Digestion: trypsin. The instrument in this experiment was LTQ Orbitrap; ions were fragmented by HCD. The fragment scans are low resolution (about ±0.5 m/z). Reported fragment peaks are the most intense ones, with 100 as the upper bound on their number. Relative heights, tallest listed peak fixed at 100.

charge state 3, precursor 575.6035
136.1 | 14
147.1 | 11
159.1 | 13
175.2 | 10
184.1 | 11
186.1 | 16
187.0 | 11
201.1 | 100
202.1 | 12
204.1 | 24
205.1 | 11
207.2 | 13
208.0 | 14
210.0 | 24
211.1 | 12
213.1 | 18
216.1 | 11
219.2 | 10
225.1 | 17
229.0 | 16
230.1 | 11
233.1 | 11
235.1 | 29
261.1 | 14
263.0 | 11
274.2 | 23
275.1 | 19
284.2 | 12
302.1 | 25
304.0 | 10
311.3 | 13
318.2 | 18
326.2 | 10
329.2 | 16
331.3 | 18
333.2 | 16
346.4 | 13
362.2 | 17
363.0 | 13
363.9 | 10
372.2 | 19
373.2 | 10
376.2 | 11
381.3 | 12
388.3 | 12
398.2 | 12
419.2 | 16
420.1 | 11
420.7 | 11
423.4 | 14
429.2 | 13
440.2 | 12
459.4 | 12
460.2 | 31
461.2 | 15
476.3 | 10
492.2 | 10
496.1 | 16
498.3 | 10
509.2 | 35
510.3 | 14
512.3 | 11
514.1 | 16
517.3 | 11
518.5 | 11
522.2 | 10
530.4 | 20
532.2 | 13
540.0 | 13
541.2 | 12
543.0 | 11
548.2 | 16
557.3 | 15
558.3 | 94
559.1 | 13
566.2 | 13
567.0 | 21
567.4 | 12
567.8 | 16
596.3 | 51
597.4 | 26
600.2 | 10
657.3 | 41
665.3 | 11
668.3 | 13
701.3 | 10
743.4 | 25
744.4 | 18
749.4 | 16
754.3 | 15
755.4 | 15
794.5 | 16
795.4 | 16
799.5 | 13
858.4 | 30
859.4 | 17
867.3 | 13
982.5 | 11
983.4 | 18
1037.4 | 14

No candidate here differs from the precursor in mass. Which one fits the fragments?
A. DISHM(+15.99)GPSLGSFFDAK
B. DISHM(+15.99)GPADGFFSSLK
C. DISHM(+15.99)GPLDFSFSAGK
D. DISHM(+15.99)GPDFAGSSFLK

C = DISHM(+15.99)GPLDFSFSAGK. In terms of matched b and y ions, the counts are 8 for A, 6 for B, 16 for C and 8 for D.

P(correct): 98%
Identified fragments: 147.1 = y1; 186.1 = y2-18; 201.1 = a2; 204.1 = y2; 229.0 = b2; 275.1 = y3; 362.2 = y4; 509.2 = y5; 510.3 = y5 isotope; 596.3 = y6; 597.4 = y6 isotope; 600.2 = b5; 657.3 = b6; 743.4 = y7; 754.3 = b7; 858.4 = y8; 859.4 = y8 isotope; 867.3 = b8; 982.5 = b9